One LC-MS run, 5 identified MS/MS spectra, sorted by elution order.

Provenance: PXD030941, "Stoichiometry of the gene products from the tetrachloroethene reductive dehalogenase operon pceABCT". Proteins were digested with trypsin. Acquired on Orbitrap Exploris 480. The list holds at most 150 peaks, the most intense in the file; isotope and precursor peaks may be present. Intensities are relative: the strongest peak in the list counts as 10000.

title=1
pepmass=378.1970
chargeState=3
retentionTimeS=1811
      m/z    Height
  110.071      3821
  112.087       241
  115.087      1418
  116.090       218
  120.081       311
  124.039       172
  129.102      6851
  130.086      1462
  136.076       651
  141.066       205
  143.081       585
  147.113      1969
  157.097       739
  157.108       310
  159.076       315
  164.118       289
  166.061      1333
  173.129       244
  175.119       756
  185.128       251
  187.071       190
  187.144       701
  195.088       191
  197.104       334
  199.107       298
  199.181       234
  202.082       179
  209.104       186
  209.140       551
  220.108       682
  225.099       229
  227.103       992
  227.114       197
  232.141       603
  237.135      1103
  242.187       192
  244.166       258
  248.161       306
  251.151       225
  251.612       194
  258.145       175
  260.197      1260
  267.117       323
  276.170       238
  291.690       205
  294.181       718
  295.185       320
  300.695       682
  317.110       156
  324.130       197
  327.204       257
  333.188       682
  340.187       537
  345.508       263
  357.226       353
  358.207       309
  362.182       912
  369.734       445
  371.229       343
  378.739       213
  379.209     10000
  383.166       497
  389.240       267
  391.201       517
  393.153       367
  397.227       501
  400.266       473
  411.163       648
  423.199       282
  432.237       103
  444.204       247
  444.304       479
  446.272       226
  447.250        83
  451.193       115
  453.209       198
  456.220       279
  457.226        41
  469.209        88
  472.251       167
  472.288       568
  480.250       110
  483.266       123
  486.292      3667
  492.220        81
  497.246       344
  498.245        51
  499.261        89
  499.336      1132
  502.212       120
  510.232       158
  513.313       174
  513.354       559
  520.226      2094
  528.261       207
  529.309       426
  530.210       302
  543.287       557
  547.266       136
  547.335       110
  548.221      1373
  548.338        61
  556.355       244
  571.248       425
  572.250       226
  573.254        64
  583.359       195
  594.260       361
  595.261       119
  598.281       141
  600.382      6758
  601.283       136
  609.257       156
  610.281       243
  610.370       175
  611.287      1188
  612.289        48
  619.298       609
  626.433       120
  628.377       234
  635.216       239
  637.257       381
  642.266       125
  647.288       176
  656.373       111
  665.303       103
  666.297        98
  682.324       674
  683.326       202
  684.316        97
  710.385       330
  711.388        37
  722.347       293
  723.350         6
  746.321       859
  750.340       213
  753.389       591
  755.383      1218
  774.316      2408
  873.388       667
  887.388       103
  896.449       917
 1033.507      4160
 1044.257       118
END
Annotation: 147.113 [y(1)], 260.197 [y(2)], 389.240 [y(3)], 486.292 [y(4)], 710.385 [y(6)], 896.449 [y(8)], 1033.507 [y(9)], 237.135 [b(2)], 423.199 [b(4)], 510.232 [b(5)], 647.288 [b(6)], 873.388 [b(8)], 129.102 [y(1)-18], 130.086 [y(1)-17], 242.187 [y(2)-18], 371.229 [y(3)-18], 492.220 [b(5)-18], 209.140 [a(2)], 619.298 [a(6)], 324.130 [int. HGE], 340.187 [int. PEL], 411.163 [int. HGES], 451.193 [int. ESHP], 110.071 [immonium H], 711.388 [y(6) 13C]
Top hit: VHGESHPELK
Assignment confidence: secure, 99%
Chemical formula: C49H77N15O16
Residues whose order the peaks leave open: G3-E4

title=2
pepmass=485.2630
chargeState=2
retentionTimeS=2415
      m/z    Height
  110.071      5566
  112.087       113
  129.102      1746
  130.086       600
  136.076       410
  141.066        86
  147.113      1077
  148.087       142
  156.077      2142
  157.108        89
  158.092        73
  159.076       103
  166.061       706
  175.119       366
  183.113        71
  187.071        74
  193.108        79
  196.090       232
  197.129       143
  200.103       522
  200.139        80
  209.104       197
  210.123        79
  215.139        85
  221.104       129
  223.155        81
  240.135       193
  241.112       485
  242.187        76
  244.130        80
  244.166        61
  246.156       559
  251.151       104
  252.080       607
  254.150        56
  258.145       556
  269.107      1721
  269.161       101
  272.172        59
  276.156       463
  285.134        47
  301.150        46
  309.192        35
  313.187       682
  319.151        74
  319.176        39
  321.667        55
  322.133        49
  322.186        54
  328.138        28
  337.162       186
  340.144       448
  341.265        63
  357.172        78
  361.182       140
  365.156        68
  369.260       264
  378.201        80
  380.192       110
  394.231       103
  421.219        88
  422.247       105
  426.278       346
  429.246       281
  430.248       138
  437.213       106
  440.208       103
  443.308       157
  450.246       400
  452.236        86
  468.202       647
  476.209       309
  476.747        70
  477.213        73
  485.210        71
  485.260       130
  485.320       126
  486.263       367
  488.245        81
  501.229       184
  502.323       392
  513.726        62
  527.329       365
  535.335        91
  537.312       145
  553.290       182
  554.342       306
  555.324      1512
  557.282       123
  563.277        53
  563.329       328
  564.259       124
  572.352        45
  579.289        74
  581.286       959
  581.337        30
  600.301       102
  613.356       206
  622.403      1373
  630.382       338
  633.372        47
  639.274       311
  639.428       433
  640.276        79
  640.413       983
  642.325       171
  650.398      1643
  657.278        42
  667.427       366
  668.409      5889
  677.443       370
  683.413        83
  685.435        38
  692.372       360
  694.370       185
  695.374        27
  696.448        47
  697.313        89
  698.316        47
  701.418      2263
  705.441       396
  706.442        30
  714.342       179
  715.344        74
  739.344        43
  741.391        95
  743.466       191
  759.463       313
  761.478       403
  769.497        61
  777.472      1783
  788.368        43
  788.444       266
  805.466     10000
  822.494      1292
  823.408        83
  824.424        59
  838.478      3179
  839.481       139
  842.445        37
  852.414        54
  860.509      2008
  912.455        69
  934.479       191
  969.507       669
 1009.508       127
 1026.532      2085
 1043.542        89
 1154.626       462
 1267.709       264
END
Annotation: 147.113 [y(1)], 276.156 [y(2)], 502.323 [y(4)], 630.382 [y(5)], 701.418 [y(6)], 838.478 [y(7)], 269.107 [b(2)], 340.144 [b(3)], 468.202 [b(4)], 581.286 [b(5)], 694.370 [b(6)], 823.408 [b(7)], 129.102 [y(1)-18], 130.086 [y(1)-17], 258.145 [y(2)-18], 613.356 [y(5)-17], 683.413 [y(6)-18], 322.133 [b(3)-18], 563.277 [b(5)-18], 564.259 [b(5)-17], 241.112 [a(2)], 440.208 [a(4)], 553.290 [a(5)], 476.747 [precursor-17^2+], 485.260 [precursor^2+], 313.187 [int. AQI], 337.162 [int. HAQ], 450.246 [int. HAQI], 110.071 [immonium H], 695.374 [b(6) 13C], 839.481 [y(7) 13C]
Top hit: MHAQILEK
Assignment confidence: secure, 99%
Chemical formula: C42H72N12O12S
Residues whose order the peaks leave open: none

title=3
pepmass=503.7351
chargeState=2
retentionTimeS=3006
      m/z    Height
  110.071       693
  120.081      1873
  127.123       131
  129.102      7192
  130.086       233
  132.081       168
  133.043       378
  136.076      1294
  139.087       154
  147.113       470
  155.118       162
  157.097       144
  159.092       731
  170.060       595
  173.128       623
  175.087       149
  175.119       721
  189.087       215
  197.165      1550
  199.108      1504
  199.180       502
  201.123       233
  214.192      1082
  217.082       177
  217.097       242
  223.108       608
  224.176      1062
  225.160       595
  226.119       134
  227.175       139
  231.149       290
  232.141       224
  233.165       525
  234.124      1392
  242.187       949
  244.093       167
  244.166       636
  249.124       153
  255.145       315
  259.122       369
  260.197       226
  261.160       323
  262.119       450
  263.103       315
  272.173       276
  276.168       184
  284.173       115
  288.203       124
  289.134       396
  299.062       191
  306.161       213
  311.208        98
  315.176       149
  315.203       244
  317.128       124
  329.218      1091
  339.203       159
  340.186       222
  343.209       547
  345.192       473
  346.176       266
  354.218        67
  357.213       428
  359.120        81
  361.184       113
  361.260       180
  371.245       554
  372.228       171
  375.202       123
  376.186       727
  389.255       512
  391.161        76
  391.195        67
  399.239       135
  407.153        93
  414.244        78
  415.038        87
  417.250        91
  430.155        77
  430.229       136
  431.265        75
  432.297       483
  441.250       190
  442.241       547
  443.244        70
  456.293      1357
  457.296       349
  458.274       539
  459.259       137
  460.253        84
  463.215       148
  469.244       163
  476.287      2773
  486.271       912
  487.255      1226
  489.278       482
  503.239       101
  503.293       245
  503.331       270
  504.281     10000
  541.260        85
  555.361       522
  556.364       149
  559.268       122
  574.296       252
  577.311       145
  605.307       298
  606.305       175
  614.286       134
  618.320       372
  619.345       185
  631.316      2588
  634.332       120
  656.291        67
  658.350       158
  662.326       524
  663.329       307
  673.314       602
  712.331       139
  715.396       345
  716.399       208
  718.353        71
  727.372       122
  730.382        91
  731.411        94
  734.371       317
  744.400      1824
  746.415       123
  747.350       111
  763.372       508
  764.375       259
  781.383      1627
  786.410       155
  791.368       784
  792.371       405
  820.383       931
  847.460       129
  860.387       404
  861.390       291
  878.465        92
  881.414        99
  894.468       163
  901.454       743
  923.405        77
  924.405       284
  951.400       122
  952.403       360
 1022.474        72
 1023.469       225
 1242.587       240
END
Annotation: 147.113 [y(1)], 244.166 [y(2)], 315.203 [y(3)], 430.229 [y(4)], 559.268 [y(5)], 673.314 [y(6)], 820.383 [y(7)], 129.102 [y(1)-18], 130.086 [y(1)-17], 541.260 [y(5)-18], 656.291 [y(6)-17], 306.161 [a(2)], 120.081 [immonium F], 159.092 [immonium W]
Top hit: WFNEDAPK
Assignment confidence: probable, 90%
Chemical formula: C47H63N11O14
Residues whose order the peaks leave open: none

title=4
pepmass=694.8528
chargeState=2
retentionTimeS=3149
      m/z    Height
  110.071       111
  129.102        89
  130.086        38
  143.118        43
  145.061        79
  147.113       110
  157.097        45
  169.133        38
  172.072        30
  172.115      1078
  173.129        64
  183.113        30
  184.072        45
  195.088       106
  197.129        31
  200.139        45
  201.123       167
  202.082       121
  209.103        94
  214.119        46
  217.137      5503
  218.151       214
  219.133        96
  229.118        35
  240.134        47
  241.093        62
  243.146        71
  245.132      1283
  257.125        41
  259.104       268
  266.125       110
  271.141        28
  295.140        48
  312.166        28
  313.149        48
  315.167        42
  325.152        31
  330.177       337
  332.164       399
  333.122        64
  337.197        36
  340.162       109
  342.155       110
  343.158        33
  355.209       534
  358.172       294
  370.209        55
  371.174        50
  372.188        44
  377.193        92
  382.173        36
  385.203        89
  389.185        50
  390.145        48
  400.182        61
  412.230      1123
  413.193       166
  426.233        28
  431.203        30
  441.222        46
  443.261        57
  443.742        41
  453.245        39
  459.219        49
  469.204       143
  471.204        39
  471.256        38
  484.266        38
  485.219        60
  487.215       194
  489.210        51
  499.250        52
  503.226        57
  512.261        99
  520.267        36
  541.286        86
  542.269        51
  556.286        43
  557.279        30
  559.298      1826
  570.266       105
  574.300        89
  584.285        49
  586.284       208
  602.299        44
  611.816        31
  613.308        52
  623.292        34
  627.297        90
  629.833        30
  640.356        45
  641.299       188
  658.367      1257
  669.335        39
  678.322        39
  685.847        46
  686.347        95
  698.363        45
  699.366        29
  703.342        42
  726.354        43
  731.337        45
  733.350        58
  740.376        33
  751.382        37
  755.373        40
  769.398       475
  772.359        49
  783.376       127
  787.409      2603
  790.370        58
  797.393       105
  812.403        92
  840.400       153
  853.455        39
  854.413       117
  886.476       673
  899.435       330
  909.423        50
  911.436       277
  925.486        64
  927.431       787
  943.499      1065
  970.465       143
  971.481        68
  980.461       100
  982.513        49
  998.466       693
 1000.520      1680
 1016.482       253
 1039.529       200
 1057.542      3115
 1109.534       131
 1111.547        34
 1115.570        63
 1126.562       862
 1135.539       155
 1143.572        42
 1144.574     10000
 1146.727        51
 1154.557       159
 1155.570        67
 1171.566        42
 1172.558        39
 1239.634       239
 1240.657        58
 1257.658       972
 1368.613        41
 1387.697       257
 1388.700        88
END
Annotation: 147.113 [y(1)], 218.151 [y(2)], 355.209 [y(3)], 412.230 [y(4)], 559.298 [y(5)], 658.367 [y(6)], 787.409 [y(7)], 886.476 [y(8)], 443.742 [y(8)^2+], 943.499 [y(9)], 1000.520 [y(10)], 1057.542 [y(11)], 1144.574 [y(12)], 1257.658 [y(13)], 245.132 [b(2)], 332.164 [b(3)], 389.185 [b(4)], 503.226 [b(6)], 602.299 [b(7)], 731.337 [b(8)], 1171.566 [b(12)], 586.284 [b(12)^2+], 129.102 [y(1)-18], 130.086 [y(1)-17], 200.139 [y(2)-18], 201.123 [y(2)-17], 337.197 [y(3)-18], 542.269 [y(5)-17], 769.398 [y(7)-18], 385.203 [y(7)-18^2+], 925.486 [y(9)-18], 982.513 [y(10)-18], 1039.529 [y(11)-18], 520.267 [y(11)-18^2+], 1126.562 [y(12)-18], 371.174 [b(4)-18], 485.219 [b(6)-18], 584.285 [b(7)-18], 812.403 [b(9)-18], 1016.482 [b(11)-18], 217.137 [a(2)], 574.300 [a(7)], 703.342 [a(8)], 685.847 [precursor-18^2+], 1388.700 [precursor], 145.061 [int. SG], 157.097 [int. GV], 172.072 [int. GGG], 184.072 [int. SGG-18], 195.088 [int. GH], 202.082 [int. SGG], 209.103 [int. HA], 214.119 [int. GGV], 229.118 [int. VE], 259.104 [int. SGGG], 266.125 [int. GHA], 271.141 [int. GGGV], 315.167 [int. LSGG], 342.155 [int. FGH], 343.158 [int. GGVE], 413.193 [int. FGHA], 441.222 [int. VFGH], 110.071 [immonium H]
Top hit: MLSGGGVEVFGHAK
Assignment confidence: secure, 99%
Chemical formula: C61H97N17O18S
Residues whose order the peaks leave open: none

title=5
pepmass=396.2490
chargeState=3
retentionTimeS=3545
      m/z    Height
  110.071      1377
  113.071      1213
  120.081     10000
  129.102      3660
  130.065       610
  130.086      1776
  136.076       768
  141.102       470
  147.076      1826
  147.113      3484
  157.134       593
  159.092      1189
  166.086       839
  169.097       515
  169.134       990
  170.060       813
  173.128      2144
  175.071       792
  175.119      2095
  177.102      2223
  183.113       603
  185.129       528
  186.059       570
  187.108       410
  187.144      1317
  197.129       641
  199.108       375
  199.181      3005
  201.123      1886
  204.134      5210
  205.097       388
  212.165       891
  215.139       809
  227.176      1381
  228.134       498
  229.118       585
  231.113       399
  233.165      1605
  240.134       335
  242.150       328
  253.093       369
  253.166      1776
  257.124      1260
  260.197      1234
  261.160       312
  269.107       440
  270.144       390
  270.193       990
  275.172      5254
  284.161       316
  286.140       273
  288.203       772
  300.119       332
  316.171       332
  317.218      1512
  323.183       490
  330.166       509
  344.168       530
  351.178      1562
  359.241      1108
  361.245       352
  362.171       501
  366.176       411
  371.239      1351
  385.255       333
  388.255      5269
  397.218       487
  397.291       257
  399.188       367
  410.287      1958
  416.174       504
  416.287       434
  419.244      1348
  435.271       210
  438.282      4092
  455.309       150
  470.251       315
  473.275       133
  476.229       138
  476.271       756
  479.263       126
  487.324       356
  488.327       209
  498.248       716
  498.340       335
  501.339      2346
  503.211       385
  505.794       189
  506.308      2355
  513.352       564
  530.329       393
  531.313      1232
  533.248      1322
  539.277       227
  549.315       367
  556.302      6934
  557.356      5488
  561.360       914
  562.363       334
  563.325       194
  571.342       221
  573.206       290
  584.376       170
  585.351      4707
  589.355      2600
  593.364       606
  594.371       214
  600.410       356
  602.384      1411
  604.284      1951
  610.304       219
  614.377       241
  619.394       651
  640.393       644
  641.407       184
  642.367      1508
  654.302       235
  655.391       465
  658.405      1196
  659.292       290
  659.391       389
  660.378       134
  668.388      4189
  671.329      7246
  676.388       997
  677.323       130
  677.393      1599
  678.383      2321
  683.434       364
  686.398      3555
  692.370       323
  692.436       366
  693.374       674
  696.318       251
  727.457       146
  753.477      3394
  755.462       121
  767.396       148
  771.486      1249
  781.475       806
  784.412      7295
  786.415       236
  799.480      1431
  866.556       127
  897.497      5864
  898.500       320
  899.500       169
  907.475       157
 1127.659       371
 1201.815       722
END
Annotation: 147.113 [y(1)], 204.134 [y(2)], 275.172 [y(3)], 388.255 [y(4)], 501.339 [y(5)], 602.384 [y(6)], 270.193 [b(2)], 438.282 [b(4)], 585.351 [b(5)], 686.398 [b(6)], 799.480 [b(7)], 129.102 [y(1)-18], 130.086 [y(1)-17], 187.108 [y(2)-17], 584.376 [y(6)-18], 253.166 [b(2)-17], 175.119 [b(3)-18^2+], 668.388 [b(6)-18], 781.475 [b(7)-18], 410.287 [a(4)], 557.356 [a(5)], 658.405 [a(6)], 771.486 [a(7)], 242.150 [int. LAG], 120.081 [immonium F]
Top hit: LRPAFTLLAGK
Assignment confidence: secure, 99%
Chemical formula: C56H95N15O13
Residues whose order the peaks leave open: L1-R2, P3-A4